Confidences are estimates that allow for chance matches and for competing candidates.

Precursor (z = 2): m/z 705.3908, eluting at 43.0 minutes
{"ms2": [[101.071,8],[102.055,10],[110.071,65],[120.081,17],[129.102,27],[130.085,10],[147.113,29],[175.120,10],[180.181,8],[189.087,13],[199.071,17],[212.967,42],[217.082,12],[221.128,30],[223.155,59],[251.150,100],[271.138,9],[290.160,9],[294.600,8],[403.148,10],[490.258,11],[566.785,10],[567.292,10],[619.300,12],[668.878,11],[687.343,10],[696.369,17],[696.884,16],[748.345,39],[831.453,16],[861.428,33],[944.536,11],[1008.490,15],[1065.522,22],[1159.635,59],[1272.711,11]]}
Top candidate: HLSQITEAAQALK, probability 0.90
Modified residues: none
Chemical formula: C61H104N18O20
Precursor mass error: -0.3 ppm
Intensity explained: 55%
Bond coverage: 5 of 12
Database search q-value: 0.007
Neutral mass: 1408.767 Da
Order not fixed by the main ion series: S3-Q4, T6-L12
Assignments: 147.113 (y1), 831.453 (y8), 944.536 (y9), 1159.635 (y11), 1272.711 (y12), 251.150 (b2), 129.102 (y1-H2O), 130.085 (y1-NH3), 566.785 (b11-H2O²⁺), 223.155 (a2), 696.884 (precursor-NH3²⁺), 271.138 (int AAQ), 101.071 (imm(Q)), 102.055 (imm(E)), 110.071 (imm(H))

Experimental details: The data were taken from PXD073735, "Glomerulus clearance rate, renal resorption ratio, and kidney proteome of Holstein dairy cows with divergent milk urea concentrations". The specimen is from Bos taurus. Recorded for this sample: strain: German Holstein; material: kidney cortex and medulla; medium: total mixed ration, 15% crude protein. The digesting enzyme was trypsin. Instrument used: Q Exactive HF.